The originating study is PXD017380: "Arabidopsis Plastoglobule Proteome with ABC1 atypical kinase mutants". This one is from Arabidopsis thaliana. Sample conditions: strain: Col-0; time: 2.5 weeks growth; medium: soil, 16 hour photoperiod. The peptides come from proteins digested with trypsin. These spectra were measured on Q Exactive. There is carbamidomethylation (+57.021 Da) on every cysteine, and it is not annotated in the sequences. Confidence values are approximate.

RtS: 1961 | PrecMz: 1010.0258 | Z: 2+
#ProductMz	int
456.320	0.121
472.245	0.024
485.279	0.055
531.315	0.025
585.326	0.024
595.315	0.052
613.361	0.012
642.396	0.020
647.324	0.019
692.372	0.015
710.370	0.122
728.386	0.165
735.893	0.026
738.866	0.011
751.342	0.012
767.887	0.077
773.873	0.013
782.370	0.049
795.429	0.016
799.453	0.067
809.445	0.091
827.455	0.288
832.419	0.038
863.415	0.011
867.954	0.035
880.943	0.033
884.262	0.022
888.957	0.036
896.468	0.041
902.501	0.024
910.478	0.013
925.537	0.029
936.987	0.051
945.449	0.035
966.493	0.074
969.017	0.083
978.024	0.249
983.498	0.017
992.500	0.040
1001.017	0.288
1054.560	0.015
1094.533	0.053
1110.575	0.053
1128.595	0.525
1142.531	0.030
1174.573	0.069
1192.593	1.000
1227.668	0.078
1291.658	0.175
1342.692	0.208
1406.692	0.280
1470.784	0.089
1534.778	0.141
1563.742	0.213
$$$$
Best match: ELLEKDVPEGNSLSM[Oxidation]ITK
Conf.: secure, 99%
Modified residues: oxidation on M15 | Molecular formula: C86H147N21O32S | Monoisotopic mass: 2018.0242 Da | Cleavages seen: 10 of 17 | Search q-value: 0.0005 | Residues the ladder does not order: E1-L2, P8-E9, S12-L13, S14-K18
Peak labels:
  472.245 int EKDV
  531.315 y5-CH4SO
  595.315 y5
  613.361 b5
  647.324 b12-H2O^2
  710.370 b6-H2O
  728.386 b6
  735.893 y14-CH4SO^2
  767.887 y14^2
  795.429 y7
  809.445 b7-H2O
  827.455 b7
  832.419 y15^2
  888.957 y16^2
  902.501 y9-CH4SO
  936.987 y17-NH3^2
  966.493 y9
  978.024 precursor-CH4SO^2
  1001.017 precursor-H2O^2
  1110.575 b10
  1128.595 y11-CH4SO
  1174.573 y11-H2O
  1192.593 y11
  1227.668 y12-CH4SO
  1291.658 y12
  1342.692 y13-CH4SO
  1406.692 y13
  1470.784 y14-CH4SO
  1534.778 y14